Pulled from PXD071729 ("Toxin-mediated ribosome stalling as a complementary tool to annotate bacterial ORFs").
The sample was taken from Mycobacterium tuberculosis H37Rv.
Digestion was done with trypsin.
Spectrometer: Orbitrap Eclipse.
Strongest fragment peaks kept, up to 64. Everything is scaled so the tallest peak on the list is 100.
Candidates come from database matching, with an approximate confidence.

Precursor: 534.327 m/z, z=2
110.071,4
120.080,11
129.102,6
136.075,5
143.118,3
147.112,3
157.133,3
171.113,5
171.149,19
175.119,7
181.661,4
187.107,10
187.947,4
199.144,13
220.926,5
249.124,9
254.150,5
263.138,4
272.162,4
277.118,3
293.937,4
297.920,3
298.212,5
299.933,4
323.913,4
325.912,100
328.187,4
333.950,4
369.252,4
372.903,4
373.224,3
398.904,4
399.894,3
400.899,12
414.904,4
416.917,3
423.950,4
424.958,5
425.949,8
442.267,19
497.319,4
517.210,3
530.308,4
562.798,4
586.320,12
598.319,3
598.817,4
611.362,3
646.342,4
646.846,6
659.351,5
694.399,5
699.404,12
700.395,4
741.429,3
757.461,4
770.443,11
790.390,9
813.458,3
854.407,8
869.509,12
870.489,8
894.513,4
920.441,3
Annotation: 171.15 (a2), 442.27 (y4), 199.14 (b2), 586.32 (y6), 699.40 (y7), 869.51 (y9), 770.44 (y8), 129.10 (y1-H2O), 298.21 (b3), 369.25 (b4), 328.19 (y3-NH3), 147.11 (y1)
Best match: VVVAIGSPPTK [99%]
Modified residues: none
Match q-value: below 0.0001
Protein: Uncharacterized protein Rv3403c (Rv3403c, P9WKZ5)
Residues: 199-209
Neutral mass: 1066.639 Da